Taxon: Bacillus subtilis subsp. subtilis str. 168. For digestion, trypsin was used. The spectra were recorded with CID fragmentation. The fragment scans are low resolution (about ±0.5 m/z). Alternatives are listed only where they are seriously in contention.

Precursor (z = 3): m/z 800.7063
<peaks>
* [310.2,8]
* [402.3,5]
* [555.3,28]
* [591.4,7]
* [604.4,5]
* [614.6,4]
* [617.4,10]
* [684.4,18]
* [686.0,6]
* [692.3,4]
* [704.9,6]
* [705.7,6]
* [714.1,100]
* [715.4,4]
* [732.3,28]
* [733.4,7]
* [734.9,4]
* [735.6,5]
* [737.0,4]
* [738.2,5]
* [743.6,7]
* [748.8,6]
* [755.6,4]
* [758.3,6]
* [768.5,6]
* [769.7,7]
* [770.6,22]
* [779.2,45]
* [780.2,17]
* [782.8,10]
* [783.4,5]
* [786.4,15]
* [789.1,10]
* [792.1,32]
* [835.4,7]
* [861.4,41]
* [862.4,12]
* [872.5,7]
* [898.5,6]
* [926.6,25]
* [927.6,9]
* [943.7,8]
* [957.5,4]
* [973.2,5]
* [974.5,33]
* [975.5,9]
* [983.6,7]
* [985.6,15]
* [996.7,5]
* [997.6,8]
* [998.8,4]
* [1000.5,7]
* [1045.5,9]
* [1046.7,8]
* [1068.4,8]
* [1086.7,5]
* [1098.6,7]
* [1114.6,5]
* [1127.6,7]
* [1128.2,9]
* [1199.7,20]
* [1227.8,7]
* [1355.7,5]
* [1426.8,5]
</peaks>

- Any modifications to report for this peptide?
  Yes, it bears carbamylation on the N-terminus and carbamidomethylation on C16.

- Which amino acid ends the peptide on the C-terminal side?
  Lysine [K].

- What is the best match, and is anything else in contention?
  [Carbamyl]-ERLIELEGDEQALEDC[Carbamidomethyl]FYK - good

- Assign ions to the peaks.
  y2 310.2
b4 555.3
y4 617.4
b5 684.4
b12-H2O++ 704.9
b12++ 714.1
y5-NH3 715.4
y5 732.3
y5 13C 733.4
b13++ 770.6
y6 861.4
y6 13C 862.4
a7 898.5
b7 926.6
b7 13C 927.6
y7-NH3 957.5
y7 974.5
y7 13C 975.5
b8 983.6
y8 1045.5
b9 1098.6
y18++ 1114.6
b18++ 1127.6
b11 1355.7
b12 1426.8

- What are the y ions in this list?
  y2, y4, y5, y6, y7, y8 and y18.

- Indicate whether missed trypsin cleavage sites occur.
  1, C-terminal to R2.

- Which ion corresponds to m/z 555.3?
  What appears at m/z 555.3 is b4, namely the first 4 residues (ERLI), charge 1+.

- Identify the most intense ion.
  m/z 714.1 is b12++: the first 12 residues (ERLIELEGDEQA), charge 2+.